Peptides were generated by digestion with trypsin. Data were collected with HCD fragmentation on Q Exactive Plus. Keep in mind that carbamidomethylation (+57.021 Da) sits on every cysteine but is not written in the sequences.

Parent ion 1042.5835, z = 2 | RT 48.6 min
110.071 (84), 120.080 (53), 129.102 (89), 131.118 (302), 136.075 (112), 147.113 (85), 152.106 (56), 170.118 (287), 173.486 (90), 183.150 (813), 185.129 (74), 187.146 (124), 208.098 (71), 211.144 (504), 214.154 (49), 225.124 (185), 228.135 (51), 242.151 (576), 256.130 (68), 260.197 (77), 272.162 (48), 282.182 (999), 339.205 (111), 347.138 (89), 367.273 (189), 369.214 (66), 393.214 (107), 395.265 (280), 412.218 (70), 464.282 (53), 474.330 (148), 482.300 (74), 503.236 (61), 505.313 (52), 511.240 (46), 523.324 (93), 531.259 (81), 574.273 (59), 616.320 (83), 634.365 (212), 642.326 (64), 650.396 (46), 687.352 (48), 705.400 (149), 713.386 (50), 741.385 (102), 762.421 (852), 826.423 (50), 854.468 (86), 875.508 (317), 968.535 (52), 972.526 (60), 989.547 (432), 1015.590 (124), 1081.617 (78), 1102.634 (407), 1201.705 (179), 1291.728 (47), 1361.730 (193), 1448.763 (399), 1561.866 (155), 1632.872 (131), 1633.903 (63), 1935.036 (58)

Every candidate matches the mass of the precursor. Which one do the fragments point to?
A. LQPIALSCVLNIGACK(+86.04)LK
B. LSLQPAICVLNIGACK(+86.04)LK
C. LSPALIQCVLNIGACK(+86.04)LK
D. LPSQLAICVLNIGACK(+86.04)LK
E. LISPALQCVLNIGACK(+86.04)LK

The answer is A. A count of matched b and y ions gives 17 for A, 11 for B, 13 for C, 12 for D and 12 for E.

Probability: 90%
Interpreted peaks: {"129.102": "y1-H2O", "147.113": "y1", "183.150": "internal PI-CO", "185.129": "internal IA", "211.144": "internal PI", "214.154": "a2", "225.124": "b2-NH3", "228.135": "internal LN", "242.151": "b2", "260.197": "y2", "272.162": "internal ALS", "282.182": "internal PIA", "339.205": "b3", "347.138": "internal SCV", "395.265": "internal PIAL", "474.330": "y3", "482.300": "internal PIALS", "505.313": "b5-H2O", "523.324": "b5", "634.365": "y4", "642.326": "internal PIALSC", "705.400": "y5", "762.421": "y6", "875.508": "y7", "972.526": "y8-NH3", "989.547": "y8", "1102.634": "y9", "1201.705": "y10", "1361.730": "y11", "1448.763": "y12", "1561.866": "y13", "1632.872": "y14"}